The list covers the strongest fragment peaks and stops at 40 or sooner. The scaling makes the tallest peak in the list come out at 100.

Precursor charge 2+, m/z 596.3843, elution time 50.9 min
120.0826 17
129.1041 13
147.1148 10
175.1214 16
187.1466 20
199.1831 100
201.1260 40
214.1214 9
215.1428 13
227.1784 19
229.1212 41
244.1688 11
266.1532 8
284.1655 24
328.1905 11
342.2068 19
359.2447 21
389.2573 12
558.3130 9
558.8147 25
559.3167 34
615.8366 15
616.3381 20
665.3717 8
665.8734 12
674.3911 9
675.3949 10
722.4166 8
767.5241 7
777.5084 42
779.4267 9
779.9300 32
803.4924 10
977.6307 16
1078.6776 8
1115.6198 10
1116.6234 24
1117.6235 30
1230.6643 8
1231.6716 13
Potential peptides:
  ITSLPHLIGIK - probable, 90%
Calculated monoisotopic mass: 1190.7387 Da; Precursor error: +12.9 ppm; Matched intensity: 21%; Backbone bonds with an ion: 4 of 10; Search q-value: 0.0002; Protein match: Polyprenyl synthetase family protein (KII88_06935, A0AB35G090); Position in protein: 254-264; Organism: Leuconostoc gelidum; Order not shown by the fragments: S3-L4, P5-I10
Matched peaks:
120.0826 17 unknown
129.1041 13 y1-H2O+
147.1148 10 y1+
175.1214 16 unknown
187.1466 20 a2+
199.1831 100 unknown
201.1260 40 unknown
214.1214 9 unknown
215.1428 13 b2+
227.1784 19 unknown
229.1212 41 unknown
244.1688 11 unknown
266.1532 8 unknown
284.1655 24 b3-H2O+
328.1905 11 unknown
342.2068 19 unknown
359.2447 21 unknown
389.2573 12 y7++
558.3130 9 unknown
558.8147 25 unknown
559.3167 34 unknown
615.8366 15 unknown
616.3381 20 unknown
665.3717 8 unknown
665.8734 12 unknown
674.3911 9 unknown
675.3949 10 unknown
722.4166 8 unknown
767.5241 7 unknown
777.5084 42 y7+
779.4267 9 unknown
779.9300 32 unknown
803.4924 10 unknown
977.6307 16 y9+
1078.6776 8 y10+
1115.6198 10 unknown
1116.6234 24 unknown
1117.6235 30 unknown
1230.6643 8 unknown
1231.6716 13 unknown
Likely interfering peptide: LIDIVNPTDKTVDALR, 3+, precursor 595.01. Ions: y1+ (175.1214), b2+ (227.1784), b3+ (342.2068), y3+ (359.2447), y6+ (674.3911), y10+ (1115.6198)

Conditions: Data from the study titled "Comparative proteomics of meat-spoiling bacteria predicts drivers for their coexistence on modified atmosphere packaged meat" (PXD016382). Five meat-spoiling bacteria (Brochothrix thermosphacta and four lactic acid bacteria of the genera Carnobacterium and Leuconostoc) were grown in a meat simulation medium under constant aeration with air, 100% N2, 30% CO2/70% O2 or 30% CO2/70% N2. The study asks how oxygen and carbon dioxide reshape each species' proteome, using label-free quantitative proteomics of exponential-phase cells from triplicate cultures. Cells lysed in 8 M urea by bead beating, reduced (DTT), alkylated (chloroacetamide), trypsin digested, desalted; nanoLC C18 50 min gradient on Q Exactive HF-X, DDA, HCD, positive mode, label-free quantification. Experimental condition: material: bacterial cells; medium: meat simulation medium; time: exponential growth phase. The sample was digested using trypsin. The mass spectrometer used was Q Exactive HF-X, with HCD as the fragmentation method.